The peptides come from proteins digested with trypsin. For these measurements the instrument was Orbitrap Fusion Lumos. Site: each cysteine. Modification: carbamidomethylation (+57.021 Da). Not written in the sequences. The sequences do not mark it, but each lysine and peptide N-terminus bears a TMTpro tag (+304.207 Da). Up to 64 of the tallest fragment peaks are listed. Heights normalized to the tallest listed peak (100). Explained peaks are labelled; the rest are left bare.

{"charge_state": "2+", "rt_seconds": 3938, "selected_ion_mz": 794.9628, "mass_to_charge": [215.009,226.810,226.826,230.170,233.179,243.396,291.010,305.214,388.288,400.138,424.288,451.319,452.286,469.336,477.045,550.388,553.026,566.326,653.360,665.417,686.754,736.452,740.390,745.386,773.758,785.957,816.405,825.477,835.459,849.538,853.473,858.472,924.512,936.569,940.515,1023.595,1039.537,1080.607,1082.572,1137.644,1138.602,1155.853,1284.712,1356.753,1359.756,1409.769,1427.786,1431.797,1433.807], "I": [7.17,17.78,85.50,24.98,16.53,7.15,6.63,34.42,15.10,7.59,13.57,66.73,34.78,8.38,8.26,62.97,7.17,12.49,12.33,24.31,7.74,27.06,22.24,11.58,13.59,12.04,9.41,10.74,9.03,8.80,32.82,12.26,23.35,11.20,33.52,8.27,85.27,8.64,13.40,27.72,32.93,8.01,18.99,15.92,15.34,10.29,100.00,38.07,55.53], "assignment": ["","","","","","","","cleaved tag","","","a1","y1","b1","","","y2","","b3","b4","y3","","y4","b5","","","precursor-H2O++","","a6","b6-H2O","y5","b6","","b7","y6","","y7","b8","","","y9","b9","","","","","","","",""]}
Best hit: FGGSSLADVK (confidence 99%)
Modifications: only the fixed ones
Molecular formula: C59[13C]14H119N13[15N]4O21
Theoretical neutral mass: 1587.9118 Da
Intensity explained: 50%
Bond coverage: 8 of 9
Precursor neutral mass: 1587.911 Da
Stretches of unproven order: none